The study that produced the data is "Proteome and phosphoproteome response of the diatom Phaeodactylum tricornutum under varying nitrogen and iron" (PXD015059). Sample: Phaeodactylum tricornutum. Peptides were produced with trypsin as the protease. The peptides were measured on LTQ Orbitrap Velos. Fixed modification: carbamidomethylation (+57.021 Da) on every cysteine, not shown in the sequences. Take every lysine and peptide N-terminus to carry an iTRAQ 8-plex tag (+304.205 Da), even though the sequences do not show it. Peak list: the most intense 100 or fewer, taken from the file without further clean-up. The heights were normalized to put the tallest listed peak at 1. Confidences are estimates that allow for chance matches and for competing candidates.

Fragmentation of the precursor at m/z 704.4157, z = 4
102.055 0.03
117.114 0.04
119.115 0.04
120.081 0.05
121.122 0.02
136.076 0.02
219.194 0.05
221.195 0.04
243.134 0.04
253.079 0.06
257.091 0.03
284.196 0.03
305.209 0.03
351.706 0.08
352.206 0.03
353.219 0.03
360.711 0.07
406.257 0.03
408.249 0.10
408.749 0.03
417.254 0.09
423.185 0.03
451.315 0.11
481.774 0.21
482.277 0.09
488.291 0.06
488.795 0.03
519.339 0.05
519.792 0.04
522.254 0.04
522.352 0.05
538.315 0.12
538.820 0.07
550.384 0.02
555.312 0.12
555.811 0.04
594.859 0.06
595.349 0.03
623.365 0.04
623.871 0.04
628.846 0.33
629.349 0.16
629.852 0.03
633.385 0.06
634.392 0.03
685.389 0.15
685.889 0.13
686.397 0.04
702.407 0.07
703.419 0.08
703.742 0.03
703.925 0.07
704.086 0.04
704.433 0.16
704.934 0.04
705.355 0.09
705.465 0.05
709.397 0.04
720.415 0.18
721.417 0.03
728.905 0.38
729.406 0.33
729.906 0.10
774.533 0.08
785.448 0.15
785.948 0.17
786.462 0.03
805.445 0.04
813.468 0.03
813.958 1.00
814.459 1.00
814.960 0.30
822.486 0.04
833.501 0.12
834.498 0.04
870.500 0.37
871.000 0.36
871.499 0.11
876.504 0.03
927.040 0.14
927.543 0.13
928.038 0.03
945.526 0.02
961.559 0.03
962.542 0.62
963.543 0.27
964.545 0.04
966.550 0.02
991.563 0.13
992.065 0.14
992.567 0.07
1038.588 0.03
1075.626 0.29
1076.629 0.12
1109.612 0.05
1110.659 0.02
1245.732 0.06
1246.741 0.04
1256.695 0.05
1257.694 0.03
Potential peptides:
1) TLNSLEILGLSIFASTEKNR (prob. 90%)
Molecular formula: C111[13C]14H212N32[15N]2O38
Error: +8.0 ppm
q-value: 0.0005
Protein: Uncharacterized protein (PTTT1_LOCUS38925, A0A8J9SSS8)
Location: 433-452
Taxon: Phaeodactylum tricornutum
Neutral mass: 2813.634 Da
Order not fixed by the main ion series: S15-R20
Marked peaks: 814.459 is y12++ M+1, 813.958 is y12++, 962.542 is b6, 728.905 is y10++, 870.500 is y13++, 871.000 is y13++ M+1, 729.406 is y10++ M+1, 628.846 is y8++, 814.960 is y12++ M+2, 1075.626 is b7, 963.543 is b6 M+1, 720.415 is b4, 785.948 is y11++ M+1, 629.349 is y8++ M+1, 785.448 is y11++, 685.389 is y9++, 992.065 is y15++ M+1, 927.040 is y14++, 991.563 is y15++, 927.543 is y14++ M+1, 685.889 is y9++ M+1, 1076.629 is b7 M+1, 555.312 is y7++, 833.501 is b5, 871.499 is y13++ M+2, 729.906 is y10++ M+2, 992.567 is y15++ M+2, 702.407 is b4-H2O, 1245.732 is b9, 633.385 is b3, 1109.612 is y7, 519.339 is b2, 1256.695 is y8, 805.445 is y12-NH3++, 119.115 is tag reporter, 1246.741 is b9 M+1, 555.811 is y7++ M+1, 964.545 is b6 M+2, 117.114 is tag reporter, 243.134 is internal-LE, 834.498 is b5 M+1, 686.397 is y9++ M+2, 519.792 is y6++, 102.055 is immonium E, 721.417 is b4 M+1, 1257.694 is y8 M+1, 928.038 is y14++ M+2, 305.209 is whole tag, 629.852 is y8++ M+2, 284.196 is internal-ILG, 1038.588 is y6, 406.257 is b1, 634.392 is b3 M+1, 121.122 is tag reporter, 945.526 is b6-NH3